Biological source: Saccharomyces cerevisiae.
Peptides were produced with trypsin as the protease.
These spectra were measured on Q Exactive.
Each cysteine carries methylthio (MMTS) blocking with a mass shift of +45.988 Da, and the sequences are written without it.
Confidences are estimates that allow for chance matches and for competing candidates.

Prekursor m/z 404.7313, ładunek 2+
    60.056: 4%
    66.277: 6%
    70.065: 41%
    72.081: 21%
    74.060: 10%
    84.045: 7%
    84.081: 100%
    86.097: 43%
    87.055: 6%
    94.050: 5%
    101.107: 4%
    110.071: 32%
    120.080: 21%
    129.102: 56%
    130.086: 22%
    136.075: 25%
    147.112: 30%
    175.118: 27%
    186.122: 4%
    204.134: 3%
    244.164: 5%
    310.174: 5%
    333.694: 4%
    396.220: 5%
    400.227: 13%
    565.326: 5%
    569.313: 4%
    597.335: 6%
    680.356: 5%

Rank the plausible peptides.
KDIAAYK 0.98

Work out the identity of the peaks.
147.112 y1
310.174 y2
565.326 y5
680.356 y6
129.102 y1-H2O
130.086 y1-NH3
101.107 a1
396.220 precursor-NH3++
84.081 imm(K-NH3)
86.097 imm(L/I)
136.075 imm(Y)

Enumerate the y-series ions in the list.
y1, y2, y5 and y6.

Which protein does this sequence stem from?
Protein SNQ2 (SNQ2, P32568), residues 460 to 466.

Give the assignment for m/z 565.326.
m/z 565.326 represents y5, namely the last 5 residues (IAAYK), charge 1+.